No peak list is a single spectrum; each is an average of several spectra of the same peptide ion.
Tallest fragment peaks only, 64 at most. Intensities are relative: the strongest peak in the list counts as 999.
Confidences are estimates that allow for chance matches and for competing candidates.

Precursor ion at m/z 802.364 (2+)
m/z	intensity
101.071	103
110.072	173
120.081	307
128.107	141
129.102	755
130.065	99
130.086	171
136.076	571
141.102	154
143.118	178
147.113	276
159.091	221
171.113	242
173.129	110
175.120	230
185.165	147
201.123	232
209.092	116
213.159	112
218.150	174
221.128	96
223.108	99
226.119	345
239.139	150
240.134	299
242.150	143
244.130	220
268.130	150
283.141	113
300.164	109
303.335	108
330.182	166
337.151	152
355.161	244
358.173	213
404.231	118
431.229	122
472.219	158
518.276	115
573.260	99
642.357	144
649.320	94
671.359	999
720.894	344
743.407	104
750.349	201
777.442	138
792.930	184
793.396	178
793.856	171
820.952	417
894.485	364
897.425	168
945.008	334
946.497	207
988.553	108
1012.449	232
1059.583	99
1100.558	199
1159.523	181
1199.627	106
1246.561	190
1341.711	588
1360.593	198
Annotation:
y1-H2O: 129.102
b2-H2O: 226.119
imm. F: 120.081
y1: 147.113
y2-NH3: 201.123
y8: 1012.449
imm. W: 159.091
b2: 244.130
b3: 358.173
y6: 750.349
y11: 1360.593
y10: 1246.561
y9: 1159.523
y2: 218.150
parent-NH3++: 793.856
y1-NH3: 130.086
y7: 897.425
a3: 330.182
y3: 404.231
y4: 518.276
y5: 649.320
Ranking: {"DKNSFDFTMNWAK": 0.99}
Bonds covered: 11 of 12
Order not fixed by the main ion series: D1-K2

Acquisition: The sample derives from Escherichia coli. Fragment ions were generated by HCD.